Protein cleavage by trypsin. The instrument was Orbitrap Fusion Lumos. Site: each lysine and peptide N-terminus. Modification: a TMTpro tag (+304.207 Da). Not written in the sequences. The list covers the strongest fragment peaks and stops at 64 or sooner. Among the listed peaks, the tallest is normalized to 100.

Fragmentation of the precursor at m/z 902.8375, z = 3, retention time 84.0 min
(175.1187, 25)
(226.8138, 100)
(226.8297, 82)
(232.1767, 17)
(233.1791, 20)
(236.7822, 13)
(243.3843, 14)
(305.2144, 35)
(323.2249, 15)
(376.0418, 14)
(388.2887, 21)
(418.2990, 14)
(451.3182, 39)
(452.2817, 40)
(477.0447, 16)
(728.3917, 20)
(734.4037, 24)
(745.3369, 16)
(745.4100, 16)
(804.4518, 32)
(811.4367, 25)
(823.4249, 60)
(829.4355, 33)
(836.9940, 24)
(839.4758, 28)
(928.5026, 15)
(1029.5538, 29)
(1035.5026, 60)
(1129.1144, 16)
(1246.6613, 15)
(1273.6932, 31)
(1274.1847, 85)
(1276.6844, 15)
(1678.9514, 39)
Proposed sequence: FFETVTPIKPDATFVTQ[+0.9840]R, 0.90
Molecular formula: C114[13C]14H198N24[15N]4O35 | Error: -0.7 ppm | Share of listed intensity explained: 38% | Backbone bonds with an ion: 9 of 17 | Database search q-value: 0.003
Fragment annotation: {"175.1187": "y1", "305.2144": "intact tag", "452.2817": "b1", "728.3917": "b3", "734.4037": "y10²⁺", "811.4367": "b4-H2O", "823.4249": "y7", "829.4355": "b4", "839.4758": "y12²⁺", "928.5026": "b5", "1029.5538": "b6", "1035.5026": "y9"}